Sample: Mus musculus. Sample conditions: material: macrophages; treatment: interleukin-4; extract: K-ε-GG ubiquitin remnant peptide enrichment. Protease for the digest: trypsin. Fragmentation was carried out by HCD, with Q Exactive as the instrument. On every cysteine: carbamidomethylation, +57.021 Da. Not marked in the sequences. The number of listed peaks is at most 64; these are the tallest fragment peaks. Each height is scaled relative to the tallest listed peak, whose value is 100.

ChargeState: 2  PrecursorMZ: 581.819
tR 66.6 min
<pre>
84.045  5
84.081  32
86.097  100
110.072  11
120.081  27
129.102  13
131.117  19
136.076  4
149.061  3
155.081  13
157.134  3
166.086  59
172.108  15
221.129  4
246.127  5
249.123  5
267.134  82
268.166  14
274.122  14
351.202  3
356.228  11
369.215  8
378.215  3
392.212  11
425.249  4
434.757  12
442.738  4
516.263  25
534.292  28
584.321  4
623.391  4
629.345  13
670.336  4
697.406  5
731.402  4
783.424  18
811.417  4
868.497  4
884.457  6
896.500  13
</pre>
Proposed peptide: ICK[GG]LPGITF
Confidence in the match: almost certain
Modified residues: a diglycine remnant of ubiquitin on K3 | Chemical formula: C53H87N13O14S | Calculated mass: 1161.6216 Da | Cleavages seen: 6 of 8 | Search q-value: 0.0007 | Taxon: Mus musculus | Peptide ends: one end was not made by the enzyme
Interpreted peaks:
  86.10 imm(L/I)
  267.13 y2
  166.09 y1
  534.29 y5
  120.08 imm(F)
  516.26 b3
  783.42 b6
  274.12 b2
  268.17 internal LPG
  896.50 b7
  629.35 b4
  155.08 internal PG
  392.21 b6^2
  356.23 internal K[GG]L
  369.22 internal PGIT
  246.13 a2
  249.12 y2-H2O